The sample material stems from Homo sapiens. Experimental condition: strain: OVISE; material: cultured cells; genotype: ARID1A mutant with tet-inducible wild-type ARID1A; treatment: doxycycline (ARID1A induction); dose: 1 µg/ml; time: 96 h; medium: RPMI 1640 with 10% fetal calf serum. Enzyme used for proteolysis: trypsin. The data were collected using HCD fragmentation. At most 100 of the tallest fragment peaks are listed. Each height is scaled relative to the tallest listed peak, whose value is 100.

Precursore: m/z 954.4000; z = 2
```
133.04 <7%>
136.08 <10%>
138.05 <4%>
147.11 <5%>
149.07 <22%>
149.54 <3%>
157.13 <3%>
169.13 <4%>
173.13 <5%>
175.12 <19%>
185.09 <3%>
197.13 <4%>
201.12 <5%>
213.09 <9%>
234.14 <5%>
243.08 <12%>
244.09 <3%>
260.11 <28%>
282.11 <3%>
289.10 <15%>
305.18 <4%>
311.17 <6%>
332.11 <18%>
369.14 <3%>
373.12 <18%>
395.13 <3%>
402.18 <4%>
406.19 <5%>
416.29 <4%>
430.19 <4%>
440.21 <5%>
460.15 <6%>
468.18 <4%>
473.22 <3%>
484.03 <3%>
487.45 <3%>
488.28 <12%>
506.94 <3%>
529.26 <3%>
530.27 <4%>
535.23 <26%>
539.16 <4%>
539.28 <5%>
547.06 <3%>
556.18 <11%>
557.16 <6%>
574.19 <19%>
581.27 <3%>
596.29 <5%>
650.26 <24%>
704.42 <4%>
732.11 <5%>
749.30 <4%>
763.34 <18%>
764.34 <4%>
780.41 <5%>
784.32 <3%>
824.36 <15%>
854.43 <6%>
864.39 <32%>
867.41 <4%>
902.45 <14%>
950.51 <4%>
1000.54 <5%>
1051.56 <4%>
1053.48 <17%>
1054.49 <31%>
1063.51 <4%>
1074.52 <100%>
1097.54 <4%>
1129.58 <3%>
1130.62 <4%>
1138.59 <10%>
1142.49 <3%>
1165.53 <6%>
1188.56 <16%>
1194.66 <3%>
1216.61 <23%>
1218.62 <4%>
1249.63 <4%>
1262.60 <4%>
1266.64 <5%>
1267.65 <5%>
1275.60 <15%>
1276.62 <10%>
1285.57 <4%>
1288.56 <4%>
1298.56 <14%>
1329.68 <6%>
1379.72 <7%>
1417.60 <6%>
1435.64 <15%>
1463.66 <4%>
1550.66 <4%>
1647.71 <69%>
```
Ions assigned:
- 133.04: immonium C(cam)
- 175.12: y1+
- 185.09: int PD-CO
- 213.09: int PD
- 243.08: b2-NH3+
- 260.11: b2+
- 373.12: int PDC(cam)
- 406.19: y3+
- 460.15: int PDC(cam)S
- 535.23: y4+
- 574.19: int PDC(cam)SN
- 650.26: y5+
- 763.34: y6+
- 824.36: y14++
- 864.39: y7+
- 1074.52: y9+
- 1188.56: y10+
- 1275.60: y11+
- 1435.64: y12+
- 1550.66: y13+
- 1647.71: y14+
First choice: MQPDC(cam)SNPLTLDEC(cam)AR as its M+1 isotope, 0.90
Formula: C75H123N23O29S3
Backbone bonds with an ion: 12 of 15
Source protein: Tuftelin-interacting protein 11 (TFIP11, Q9UBB9)
Position in protein: 387-402
Taxon: Homo sapiens
Neutral mass: 1906.785 Da (M+1 peak)
Order taken from the database: M1-Q2, P8-L9, C14-A15